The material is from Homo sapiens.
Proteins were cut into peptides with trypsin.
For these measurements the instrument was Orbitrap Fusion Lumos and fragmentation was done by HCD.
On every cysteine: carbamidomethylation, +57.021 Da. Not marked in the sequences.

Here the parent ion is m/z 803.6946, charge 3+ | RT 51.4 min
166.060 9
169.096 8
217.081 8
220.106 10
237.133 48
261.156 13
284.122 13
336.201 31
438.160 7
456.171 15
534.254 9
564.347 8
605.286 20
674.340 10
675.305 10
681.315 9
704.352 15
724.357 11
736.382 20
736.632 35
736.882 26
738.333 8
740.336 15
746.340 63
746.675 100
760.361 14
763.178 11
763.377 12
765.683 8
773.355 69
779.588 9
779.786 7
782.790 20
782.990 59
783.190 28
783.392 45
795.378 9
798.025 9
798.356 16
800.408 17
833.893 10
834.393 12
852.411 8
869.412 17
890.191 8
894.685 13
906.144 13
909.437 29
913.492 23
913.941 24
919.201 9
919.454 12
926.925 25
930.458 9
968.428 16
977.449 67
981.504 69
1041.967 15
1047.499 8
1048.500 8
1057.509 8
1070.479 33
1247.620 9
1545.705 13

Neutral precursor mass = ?
2408.062 Da; that is (m/z − 1.00728) times 3.

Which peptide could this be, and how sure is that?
{"DGPGETDAFGN[+0.9840]SEGKELVASGENK": "95%"}

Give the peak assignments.
746.68 (y22+++ M+1); 977.45 (y19++); 746.34 (y22+++); 1070.48 (y21++); 926.93 (y18++); 605.29 (y6); 869.41 (y17++); 800.41 (y8-NH3); 1041.97 (y20++); 704.35 (y7); 456.17 (b5); 760.36 (y15++); 284.12 (internal-PGE); 261.16 (y2); 834.39 (y16++ M+1); 674.34 (y13++); 833.89 (y16++); 438.16 (b5-H2O)